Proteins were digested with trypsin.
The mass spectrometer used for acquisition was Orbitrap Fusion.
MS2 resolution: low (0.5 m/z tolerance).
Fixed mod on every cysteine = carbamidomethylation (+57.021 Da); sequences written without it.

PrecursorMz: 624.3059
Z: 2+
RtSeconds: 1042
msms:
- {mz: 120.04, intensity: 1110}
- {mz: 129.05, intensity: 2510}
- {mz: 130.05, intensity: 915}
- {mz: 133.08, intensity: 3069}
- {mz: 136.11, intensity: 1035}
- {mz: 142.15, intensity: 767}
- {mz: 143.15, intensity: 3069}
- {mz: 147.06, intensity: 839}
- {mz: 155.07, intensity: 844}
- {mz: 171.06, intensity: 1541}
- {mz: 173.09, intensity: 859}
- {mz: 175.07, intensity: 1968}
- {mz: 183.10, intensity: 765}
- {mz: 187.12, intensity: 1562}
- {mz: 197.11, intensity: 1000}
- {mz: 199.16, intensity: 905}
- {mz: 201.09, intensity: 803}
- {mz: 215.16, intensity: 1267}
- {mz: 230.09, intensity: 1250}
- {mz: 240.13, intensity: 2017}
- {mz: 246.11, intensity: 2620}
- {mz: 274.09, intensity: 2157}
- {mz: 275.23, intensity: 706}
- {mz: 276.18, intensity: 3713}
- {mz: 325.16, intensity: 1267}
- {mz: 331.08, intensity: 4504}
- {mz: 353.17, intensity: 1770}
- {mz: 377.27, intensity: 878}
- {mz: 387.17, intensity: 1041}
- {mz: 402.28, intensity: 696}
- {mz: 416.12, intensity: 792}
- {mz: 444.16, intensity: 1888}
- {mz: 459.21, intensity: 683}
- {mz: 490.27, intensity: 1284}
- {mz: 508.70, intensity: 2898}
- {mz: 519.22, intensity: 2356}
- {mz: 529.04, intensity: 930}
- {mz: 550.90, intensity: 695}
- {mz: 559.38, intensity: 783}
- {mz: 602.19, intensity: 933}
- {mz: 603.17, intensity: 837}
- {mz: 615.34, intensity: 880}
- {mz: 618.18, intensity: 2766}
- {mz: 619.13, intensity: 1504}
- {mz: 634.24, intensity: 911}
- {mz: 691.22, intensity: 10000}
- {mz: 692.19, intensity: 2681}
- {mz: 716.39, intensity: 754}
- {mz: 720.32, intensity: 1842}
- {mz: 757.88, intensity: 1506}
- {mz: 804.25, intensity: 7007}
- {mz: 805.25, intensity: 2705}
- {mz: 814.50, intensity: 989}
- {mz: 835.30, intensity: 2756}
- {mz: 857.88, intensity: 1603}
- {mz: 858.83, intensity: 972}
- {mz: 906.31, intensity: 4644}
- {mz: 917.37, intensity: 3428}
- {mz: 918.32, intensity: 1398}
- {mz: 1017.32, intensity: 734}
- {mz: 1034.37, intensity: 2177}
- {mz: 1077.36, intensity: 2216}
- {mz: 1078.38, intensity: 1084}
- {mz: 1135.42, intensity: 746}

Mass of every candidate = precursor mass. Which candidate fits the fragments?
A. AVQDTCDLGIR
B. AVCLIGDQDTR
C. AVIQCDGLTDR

B: AVCLIGDQDTR. Ion types: b and y; matched: 3 for A, 14 for B and 4 for C.

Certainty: 99%
Explained peaks: y1 (175.07), y2 (276.18), y4 (519.22), y5 (634.24), y6 (691.22), y7 (804.25), y8 (917.37), y8++ (459.21), y9 (1077.36), b2 (171.06), b3 (331.08), b4 (444.16), a2 (143.15), a4 (416.12), parent-H2O++ (615.34), y6 isotope (692.19), y7 isotope (805.25), y8 isotope (918.32), y9 isotope (1078.38)